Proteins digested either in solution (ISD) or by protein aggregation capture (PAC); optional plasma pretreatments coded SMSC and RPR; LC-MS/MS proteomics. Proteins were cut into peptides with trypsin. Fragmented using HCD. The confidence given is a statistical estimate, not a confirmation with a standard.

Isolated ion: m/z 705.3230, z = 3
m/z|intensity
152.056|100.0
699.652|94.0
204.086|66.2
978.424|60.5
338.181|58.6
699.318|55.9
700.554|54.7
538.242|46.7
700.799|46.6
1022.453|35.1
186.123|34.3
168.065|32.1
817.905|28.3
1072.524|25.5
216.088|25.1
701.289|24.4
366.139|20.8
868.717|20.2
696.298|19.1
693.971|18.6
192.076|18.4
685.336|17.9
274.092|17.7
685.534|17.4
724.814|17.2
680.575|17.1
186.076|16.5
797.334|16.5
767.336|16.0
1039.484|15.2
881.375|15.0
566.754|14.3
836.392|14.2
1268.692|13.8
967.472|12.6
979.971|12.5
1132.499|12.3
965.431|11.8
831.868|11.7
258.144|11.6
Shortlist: {"QSLSVHDSQGPPNANEDYR": "highly likely, 90%"}
Precursor mass error: +0.5 ppm | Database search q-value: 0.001 | Neutral mass: 2112.947 Da | Specificity: one end was not made by the enzyme
Assignments: 338.18 is y2, 538.24 is y9 2+, 566.75 is y10 2+, 696.30 is y5, 699.32 is precursor-H2O 3+, 699.65 is precursor-NH3 3+, 767.34 is y6, 836.39 is b8-H2O, 881.38 is y7, 965.43 is b9-NH3, 978.42 is y8, 1022.45 is b10-NH3, 1039.48 is b10, 1132.50 is y10